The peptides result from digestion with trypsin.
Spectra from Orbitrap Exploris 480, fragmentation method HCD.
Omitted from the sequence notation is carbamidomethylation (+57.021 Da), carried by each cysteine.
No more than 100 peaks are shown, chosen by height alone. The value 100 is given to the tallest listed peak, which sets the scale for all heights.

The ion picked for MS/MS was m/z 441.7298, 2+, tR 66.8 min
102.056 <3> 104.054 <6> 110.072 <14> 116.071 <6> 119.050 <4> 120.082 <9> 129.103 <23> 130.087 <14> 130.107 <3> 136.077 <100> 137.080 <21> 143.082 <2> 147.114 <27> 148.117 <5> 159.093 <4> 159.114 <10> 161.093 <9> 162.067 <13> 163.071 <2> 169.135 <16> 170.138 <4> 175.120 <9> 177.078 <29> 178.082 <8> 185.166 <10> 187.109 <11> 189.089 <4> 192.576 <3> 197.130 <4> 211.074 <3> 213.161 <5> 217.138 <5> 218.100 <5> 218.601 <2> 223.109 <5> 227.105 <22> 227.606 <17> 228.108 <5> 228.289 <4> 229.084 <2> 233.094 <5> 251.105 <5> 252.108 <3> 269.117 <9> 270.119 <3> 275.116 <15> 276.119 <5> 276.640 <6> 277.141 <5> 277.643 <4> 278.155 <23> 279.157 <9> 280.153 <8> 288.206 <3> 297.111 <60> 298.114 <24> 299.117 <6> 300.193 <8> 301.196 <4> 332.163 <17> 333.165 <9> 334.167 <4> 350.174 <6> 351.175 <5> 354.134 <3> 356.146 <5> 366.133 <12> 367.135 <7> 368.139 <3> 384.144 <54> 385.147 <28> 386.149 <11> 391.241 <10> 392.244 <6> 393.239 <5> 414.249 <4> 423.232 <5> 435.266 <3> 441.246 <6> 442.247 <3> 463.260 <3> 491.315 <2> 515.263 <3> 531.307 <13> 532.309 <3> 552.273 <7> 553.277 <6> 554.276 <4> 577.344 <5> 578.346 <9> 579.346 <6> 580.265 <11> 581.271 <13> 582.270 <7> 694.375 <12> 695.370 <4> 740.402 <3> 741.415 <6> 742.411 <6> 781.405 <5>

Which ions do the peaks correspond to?
175.120: y1 +R
288.206: y2 +L
531.307: y4 +GW
694.375: y5 +Y
781.405: y6 +S
189.089: b2 +TS
161.093: a2
136.077: imm Y
159.093: imm W
137.080: imm Y 13C
532.309: y4 13C

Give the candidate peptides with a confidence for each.
- TSYGWLR, 98%

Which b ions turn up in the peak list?
b2.

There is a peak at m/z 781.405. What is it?
m/z 781.405 is identified as y6, representing the last 6 residues (SYGWLR), charge 1+.

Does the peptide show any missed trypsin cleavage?
Missed sites: 0.

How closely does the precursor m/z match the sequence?
The mass error is +6.2 ppm, as the calculated m/z is 441.7271.